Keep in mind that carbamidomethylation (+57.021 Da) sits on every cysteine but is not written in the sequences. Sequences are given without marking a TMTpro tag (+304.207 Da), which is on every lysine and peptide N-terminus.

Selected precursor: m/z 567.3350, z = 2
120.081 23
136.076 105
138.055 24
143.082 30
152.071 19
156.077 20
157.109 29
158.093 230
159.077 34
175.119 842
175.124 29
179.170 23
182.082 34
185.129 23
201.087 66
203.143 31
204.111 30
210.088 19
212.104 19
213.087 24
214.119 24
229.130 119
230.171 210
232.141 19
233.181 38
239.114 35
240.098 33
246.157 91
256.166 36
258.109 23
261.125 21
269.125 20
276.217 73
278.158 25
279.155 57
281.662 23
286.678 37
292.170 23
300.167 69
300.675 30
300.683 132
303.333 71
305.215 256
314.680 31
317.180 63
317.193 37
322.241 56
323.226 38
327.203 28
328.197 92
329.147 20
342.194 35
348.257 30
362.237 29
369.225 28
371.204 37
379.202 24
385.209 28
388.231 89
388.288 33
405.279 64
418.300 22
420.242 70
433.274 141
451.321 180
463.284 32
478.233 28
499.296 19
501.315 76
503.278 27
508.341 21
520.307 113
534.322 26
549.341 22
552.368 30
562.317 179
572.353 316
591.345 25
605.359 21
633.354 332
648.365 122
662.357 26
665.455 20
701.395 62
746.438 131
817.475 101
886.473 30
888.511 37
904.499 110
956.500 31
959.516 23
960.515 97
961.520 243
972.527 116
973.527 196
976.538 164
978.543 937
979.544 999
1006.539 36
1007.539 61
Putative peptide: QEALAAAR (50%) or QEAIAAAR (50%)
These differ only by I and L, which have the same mass.
Observed mass: 1132.655 Da
Ions assigned (best match): y1 (175.119); y2 (246.157); y3 (317.193); y4 (388.231); y5 (501.315); y6 (572.353); y6^2+ (286.678); y7 (701.395); b1 (433.274); b2 (562.317); b3 (633.354); b4 (746.438); b5 (817.475); b6 (888.511); y1-H2O (157.109); y1-NH3 (158.093); y2-NH3 (229.130); y3-NH3 (300.167); y4-NH3 (371.204); y7-H2O^2+ (342.194); a1 (405.279); a2 (534.322); a3 (605.359); AAA internal (214.119); ALA internal (256.166); ALAA internal (327.203); EALA internal (385.209); intact tag (305.215)

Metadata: Taxon: Rattus norvegicus. Experimental condition: material: whole brain. The proteins underwent trypsin digestion. These are HCD spectra acquired on Orbitrap Fusion.